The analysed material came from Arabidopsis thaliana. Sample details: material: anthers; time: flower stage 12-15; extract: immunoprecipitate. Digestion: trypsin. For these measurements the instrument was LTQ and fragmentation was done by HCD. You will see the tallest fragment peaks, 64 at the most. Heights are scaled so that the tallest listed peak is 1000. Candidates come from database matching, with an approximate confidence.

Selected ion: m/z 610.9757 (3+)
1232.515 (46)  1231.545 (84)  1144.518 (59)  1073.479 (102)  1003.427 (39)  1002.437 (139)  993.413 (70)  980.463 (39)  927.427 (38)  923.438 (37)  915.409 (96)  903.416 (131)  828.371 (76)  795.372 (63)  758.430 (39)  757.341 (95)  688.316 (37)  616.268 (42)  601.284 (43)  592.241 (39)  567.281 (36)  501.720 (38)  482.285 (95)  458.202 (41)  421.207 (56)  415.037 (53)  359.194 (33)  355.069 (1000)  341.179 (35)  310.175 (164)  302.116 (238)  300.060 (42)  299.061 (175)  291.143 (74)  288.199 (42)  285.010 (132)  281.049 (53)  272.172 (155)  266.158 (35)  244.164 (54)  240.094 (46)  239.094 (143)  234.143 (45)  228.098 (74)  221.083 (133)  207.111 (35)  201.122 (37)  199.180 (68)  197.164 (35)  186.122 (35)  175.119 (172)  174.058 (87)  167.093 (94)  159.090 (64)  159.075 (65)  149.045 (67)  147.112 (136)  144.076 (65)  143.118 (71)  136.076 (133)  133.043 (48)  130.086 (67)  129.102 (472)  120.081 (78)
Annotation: 175.119: y1, 288.199: y2, 482.285: y3, 757.341: y5, 828.371: y6, 915.409: y7, 458.202: y7^2, 1002.437: y8, 501.720: y8^2, 1073.479: y9, 1144.518: y10, 1231.545: y11, 616.268: y11^2, 795.372: y15^2, 758.430: b8, 133.043: imm(C(cam))
Peptide matches:
1. KLSSALSAASSAC(cam)DH(cam)IR | 0.85
Calculated mass: 1829.9054 Da | Precursor mass error: -0.1 ppm | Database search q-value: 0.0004 | Observed mass: 1829.905 Da